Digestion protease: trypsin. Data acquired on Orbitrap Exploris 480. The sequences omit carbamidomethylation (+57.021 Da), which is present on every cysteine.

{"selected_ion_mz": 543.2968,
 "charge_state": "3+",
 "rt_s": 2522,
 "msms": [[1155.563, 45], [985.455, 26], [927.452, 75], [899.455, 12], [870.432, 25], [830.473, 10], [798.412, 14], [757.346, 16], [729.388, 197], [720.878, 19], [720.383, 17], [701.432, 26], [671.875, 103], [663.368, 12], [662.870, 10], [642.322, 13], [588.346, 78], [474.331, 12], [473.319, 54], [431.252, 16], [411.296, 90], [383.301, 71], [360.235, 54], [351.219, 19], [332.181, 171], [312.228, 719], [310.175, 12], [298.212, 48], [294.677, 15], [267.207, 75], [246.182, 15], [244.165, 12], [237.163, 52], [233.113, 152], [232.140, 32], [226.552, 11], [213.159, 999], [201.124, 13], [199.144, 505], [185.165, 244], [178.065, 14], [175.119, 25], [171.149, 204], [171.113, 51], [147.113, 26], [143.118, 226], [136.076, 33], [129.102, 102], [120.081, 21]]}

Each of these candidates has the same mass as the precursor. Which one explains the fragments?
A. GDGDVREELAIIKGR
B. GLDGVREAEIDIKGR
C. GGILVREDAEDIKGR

Best fit: B
The counts of b and y ions that match are 6 for A, 16 for B and 8 for C.

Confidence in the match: almost certain, 99%
Labelled peaks: 143.12 [a(2)] | 171.11 [b(2)] | 175.12 [y(1)] | 232.14 [y(2)] | 237.16 [y(4) 2+] | 294.68 [y(5) 2+] | 351.22 [y(6) 2+] | 360.24 [y(3)] | 473.32 [y(4)] | 588.35 [y(5)] | 662.87 [y(12)-H2O 2+] | 663.37 [y(12)-NH3 2+] | 671.88 [y(12) 2+] | 701.43 [y(6)] | 720.38 [y(13)-H2O 2+] | 720.88 [y(13)-NH3 2+] | 729.39 [y(13) 2+] | 798.41 [b(8)] | 830.47 [y(7)] | 899.46 [a(9)] | 927.45 [b(9)] | 1155.56 [b(11)]